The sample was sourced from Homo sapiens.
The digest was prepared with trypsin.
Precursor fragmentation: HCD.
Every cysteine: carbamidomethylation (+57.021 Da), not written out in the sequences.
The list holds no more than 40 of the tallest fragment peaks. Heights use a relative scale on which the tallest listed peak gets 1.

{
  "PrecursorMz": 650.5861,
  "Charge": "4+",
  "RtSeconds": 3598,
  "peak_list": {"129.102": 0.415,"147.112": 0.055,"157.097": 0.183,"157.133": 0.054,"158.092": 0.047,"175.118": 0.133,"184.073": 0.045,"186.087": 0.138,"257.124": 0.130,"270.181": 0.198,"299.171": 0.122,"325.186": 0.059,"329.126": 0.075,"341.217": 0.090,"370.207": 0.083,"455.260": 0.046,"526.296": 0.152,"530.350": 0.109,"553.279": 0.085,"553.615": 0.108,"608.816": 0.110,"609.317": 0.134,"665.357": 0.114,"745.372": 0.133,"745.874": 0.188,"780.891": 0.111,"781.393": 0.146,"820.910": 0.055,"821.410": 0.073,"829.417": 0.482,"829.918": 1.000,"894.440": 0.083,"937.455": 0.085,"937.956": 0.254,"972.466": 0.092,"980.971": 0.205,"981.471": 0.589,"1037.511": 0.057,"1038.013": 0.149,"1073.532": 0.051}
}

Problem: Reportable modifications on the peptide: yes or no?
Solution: Yes, specifically carbamylation on the N-terminus.

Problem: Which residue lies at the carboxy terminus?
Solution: R, that is, arginine.

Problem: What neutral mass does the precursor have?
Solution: The neutral mass is 2598.315 Da, from (m/z − 1.00728) × 4.

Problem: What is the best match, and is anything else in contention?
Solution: [+43.0058]-IIANALSSEPACLAEIEEDKARR - secure, 99%

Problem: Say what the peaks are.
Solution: 175.12 (y1+), 530.35 (y4+), 608.82 (y10++), 665.36 (y11++), 745.37 (y12++), 780.89 (y13++), 829.42 (y14++), 553.28 (y14+++), 937.46 (y16++), 980.97 (y17++), 1037.51 (y18++), 157.10 (b1+), 270.18 (b2+), 341.22 (b3+), 455.26 (b4+), 526.30 (b5+), 158.09 (y1-NH3+), 820.91 (y14-NH3++), 129.10 (a1+), 186.09 (AN internal), 257.12 (ANA internal), 299.17 (IAN internal), 329.13 (PAC internal), 370.21 (IANA internal), 553.62 (y14+++ isotope), 609.32 (y10++ isotope), 745.87 (y12++ isotope), 781.39 (y13++ isotope), 821.41 (y14-NH3++ isotope)

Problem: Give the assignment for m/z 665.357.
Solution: The peak at m/z 665.357 is the ion y11++, which here means the last 11 residues (LAEIEEDKARR), charge 2+.

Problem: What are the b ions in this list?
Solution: b1, b2, b3, b4 and b5.

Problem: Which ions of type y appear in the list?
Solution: y1, y4, y10, y11, y12, y13, y14, y16, y17 and y18.